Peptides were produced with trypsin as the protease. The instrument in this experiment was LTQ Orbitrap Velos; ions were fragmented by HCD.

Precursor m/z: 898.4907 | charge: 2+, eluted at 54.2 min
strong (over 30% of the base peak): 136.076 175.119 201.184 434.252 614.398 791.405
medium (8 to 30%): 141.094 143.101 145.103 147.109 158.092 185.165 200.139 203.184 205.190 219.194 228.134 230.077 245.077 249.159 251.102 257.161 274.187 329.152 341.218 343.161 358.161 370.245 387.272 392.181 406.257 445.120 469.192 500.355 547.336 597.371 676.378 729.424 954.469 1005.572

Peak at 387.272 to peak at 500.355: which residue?
Measured gap 113.083 versus residue mass 113.084: a match to leucine or isoleucine (L/I).

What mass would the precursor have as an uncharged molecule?
Take the m/z, subtract 1.00728, multiply what remains by 2, and you get 1794.967 Da.

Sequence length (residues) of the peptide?
It has 12 residues.

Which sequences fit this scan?
[iTRAQ8plex]-ELEDYIDNLLVR - 0.99

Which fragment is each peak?
y1 175.119 | y2 274.187 | y3 387.272 | y4 500.355 | y5 614.398 | y6 729.424 | y8 1005.572 | b1 434.252 | b2 547.336 | b3 676.378 | b4 791.405 | b5 954.469 | y1-NH3 158.092 | y2-NH3 257.161 | y3-NH3 370.245 | y5-NH3 597.371 | a1 406.257 | int(NL-CO) 200.139 | int(NL) 228.134 | int(DN) 230.077 | int(ED) 245.077 | int(NLL) 341.218 | int(IDN) 343.161 | int(LED) 358.161 | int(DYI) 392.181 | imm(Y) 136.076

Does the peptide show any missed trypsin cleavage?
No site was missed.